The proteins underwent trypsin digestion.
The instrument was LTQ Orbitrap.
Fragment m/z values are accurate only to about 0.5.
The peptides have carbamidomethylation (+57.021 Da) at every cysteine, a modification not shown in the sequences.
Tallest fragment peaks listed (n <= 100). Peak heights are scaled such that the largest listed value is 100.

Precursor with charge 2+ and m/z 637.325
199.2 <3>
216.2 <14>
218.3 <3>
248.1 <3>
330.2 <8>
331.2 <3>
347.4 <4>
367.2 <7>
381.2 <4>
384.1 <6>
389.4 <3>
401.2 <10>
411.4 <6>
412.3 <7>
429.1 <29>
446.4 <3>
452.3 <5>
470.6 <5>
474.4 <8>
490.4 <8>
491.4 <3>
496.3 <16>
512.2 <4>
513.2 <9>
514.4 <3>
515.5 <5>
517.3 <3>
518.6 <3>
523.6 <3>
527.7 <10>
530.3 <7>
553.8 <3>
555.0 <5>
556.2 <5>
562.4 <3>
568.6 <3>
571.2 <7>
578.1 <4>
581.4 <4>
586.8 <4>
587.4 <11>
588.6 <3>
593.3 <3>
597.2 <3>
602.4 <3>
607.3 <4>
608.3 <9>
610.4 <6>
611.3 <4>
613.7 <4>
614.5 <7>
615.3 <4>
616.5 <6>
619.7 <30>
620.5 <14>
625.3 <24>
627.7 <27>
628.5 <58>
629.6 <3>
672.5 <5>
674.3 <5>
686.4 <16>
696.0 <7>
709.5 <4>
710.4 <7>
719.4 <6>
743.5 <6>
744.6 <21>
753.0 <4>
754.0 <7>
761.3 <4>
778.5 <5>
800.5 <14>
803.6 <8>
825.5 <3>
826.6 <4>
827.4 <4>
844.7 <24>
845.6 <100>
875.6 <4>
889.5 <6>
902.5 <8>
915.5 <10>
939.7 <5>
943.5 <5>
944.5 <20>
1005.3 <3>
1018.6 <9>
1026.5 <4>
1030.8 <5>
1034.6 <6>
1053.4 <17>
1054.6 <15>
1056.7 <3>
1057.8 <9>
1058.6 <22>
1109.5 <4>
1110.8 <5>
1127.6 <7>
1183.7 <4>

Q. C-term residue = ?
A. K = lysine.

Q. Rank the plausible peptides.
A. TNNVTLEDFSK(+6)
P(correct): 99%
Lower-ranked matches: n/a

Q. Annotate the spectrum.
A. 744.6 -> y6, 845.6 -> y7, 944.5 -> y8, 1058.6 -> y9, 216.2 -> b2, 330.2 -> b3, 429.1 -> b4, 530.3 -> b5, 1034.6 -> b9, 199.2 -> b2-17, 411.4 -> b4-18, 412.3 -> b4-17, 512.2 -> b5-18, 513.2 -> b5-17, 625.3 -> b6-18, 401.2 -> a4, 628.5 -> prec-18^2+

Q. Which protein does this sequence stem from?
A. 5'-3' exoribonuclease 1 (XRN1, P22147), residues 777 to 787.

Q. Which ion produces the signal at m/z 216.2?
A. Peak m/z 216.2 -> b2: the first 2 residues (TN), charge 1+.

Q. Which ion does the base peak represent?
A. Peak m/z 845.6 -> y7: the last 7 residues (TLEDFSK), charge 1+.

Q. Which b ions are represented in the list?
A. b2, b3, b4, b5 and b9.